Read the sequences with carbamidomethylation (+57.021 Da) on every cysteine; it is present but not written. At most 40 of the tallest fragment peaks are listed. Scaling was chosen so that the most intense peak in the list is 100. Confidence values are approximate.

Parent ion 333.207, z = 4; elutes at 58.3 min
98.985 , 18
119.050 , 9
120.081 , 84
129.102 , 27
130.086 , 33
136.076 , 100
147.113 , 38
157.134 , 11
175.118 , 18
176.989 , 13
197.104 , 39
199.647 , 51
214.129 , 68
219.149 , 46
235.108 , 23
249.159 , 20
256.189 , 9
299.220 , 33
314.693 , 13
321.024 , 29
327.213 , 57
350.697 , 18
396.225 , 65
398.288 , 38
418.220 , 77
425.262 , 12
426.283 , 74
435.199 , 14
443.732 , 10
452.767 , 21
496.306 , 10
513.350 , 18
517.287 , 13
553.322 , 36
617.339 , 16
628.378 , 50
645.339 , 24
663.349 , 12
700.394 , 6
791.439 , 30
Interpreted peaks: [(147.113, "y1 +K"), (513.350, "y4 +RPL"), (628.378, "y5 +D"), (314.693, "y5^2"), (791.439, "y6 +Y"), (396.225, "y6^2"), (452.767, "y7^2 +L"), (214.129, "b2 +GR"), (327.213, "b3 +L"), (426.283, "b4 +V"), (129.102, "y1-18"), (130.086, "y1-17"), (197.104, "b2-17"), (299.220, "a3"), (398.288, "a4"), (435.199, "internal-YDR"), (136.076, "Y immonium")]
Best hit: GRLVLYDRPLK [99%]
Calculated mass: 1328.7929 Da | Explained intensity: 56% | Protein's organism: Homo sapiens | Precursor neutral mass: 1328.799 Da | Order not shown by the fragments: G1-R2, R8-L10

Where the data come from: Derived from Homo sapiens. Recorded for this sample: strain: HEK293T; material: cells. The sample was digested using trypsin. Which fragmentation method? HCD.